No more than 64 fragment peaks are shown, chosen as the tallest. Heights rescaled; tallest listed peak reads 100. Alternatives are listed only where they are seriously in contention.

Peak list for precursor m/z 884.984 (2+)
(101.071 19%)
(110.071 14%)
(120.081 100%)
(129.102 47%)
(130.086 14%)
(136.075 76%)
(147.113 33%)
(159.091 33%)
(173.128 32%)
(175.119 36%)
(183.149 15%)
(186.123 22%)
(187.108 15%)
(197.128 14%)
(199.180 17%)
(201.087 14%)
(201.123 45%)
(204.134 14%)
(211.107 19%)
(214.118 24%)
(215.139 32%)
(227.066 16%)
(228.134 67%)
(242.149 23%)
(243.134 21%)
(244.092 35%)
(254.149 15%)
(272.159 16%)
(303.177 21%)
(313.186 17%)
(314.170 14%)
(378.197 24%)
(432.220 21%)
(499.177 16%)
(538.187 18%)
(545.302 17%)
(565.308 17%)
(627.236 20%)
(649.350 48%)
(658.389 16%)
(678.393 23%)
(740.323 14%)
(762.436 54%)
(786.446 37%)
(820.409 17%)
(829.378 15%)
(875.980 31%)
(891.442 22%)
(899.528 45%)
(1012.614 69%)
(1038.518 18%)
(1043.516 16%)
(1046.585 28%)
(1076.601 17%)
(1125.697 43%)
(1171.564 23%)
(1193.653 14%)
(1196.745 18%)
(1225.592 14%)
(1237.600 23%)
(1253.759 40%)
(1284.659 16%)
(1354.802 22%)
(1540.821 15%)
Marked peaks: 175.119: y_1 +R | 303.177: y_2 +Q | 432.220: y_3 +E | 545.302: y_4 +L | 658.389: y_5 +L | 786.446: y_6 +Q | 899.528: y_7 +I | 1012.614: y_8 +L | 1125.697: y_9 +I | 1196.745: y_10 +A | 1253.759: y_11 +G | 1354.802: y_12 +T | 244.092: b_2 +QD | 227.066: b_2-NH3 | 499.177: b_5-NH3 | 627.236: b_7-NH3 | 740.323: b_8-NH3 | 101.071: a_1 | 875.980: precursor-H2O++ | 242.149: internal GAI
Putative peptide: QDGNTGAILIQLLEQR
Probability: 99%
Modified residues: none
Molecular formula: C75H129N23O26
Calculated monoisotopic mass: 1767.9479 Da
Bond coverage: 13 of 15
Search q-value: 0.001
Measured neutral mass: 1767.953 Da
Residues the ladder does not order: Q1-D2, G3-N4
Apparently also in the isolation window: TGLTLLQTIYEQAYR [z=2] - 272.159: b_3 | 829.378: y_6 | 1043.516: y_8 | 1284.659: y_10

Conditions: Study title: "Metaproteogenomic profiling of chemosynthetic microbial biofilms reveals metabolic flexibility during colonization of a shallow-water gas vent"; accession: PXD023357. Experimental condition: organism: microbial mat metagenome (Epsilon- and Gammaproteobacteria); material: filamentous microbial biofilm; setting: shallow-water marine gas vent, about 3 m depth; extract: total protein, Laemmli buffer and urea, in-gel trypsin digest; method: label-free nanoLC-MS/MS, C18, Q Exactive HF, data-dependent acquisition. Digestion was done with trypsin.